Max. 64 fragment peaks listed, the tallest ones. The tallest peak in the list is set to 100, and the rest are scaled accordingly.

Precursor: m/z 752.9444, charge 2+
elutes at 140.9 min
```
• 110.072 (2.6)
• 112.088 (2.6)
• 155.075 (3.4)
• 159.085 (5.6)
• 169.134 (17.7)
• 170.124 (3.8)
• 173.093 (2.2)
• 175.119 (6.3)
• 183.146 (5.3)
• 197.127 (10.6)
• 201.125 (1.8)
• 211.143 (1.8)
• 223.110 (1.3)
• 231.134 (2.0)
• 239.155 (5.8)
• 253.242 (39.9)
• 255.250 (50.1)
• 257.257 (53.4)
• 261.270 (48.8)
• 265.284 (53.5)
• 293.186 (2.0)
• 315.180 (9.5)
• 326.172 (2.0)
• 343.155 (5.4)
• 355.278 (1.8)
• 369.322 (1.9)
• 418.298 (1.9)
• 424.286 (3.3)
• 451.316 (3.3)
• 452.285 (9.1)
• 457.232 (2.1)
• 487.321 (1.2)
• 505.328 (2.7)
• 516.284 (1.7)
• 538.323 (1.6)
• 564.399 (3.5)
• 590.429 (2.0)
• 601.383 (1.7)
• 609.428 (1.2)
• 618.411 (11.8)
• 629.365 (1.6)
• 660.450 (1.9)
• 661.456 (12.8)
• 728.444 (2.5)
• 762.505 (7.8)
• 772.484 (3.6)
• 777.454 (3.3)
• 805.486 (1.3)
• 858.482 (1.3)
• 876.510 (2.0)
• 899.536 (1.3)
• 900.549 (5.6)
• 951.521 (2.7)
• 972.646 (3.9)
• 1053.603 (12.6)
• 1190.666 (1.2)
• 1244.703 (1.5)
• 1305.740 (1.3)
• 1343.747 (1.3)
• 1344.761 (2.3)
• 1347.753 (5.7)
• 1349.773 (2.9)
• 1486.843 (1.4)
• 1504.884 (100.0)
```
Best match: (tmtpro)-FPVEVLINGGR, 0.90
Modified residues: a TMTpro tag on the N-terminus
Mass error: +0.6 ppm
Bonds covered: 5 of 10
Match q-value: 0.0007
Observed mass: 1503.874 Da
Fragment ions: immonium R-NH3 = 112.088; y1 = 175.119; a1 = 424.286; b1 = 452.285; y5 = 516.284; y6 = 629.365; y7 = 728.444; b4 = 777.454; b5 = 876.510; y10 = 1053.603; prec = 1504.884

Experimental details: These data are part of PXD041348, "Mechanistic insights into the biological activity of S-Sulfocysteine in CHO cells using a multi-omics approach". Sample source (organism): Cricetulus griseus. Sample conditions: run type: fraction series; strain: CHO-K1 GS; material: cells; extract: tryptic peptides, high pH reversed-phase fraction; fraction: fraction 4. Cleaved with trypsin. Instrument | timsTOF Pro.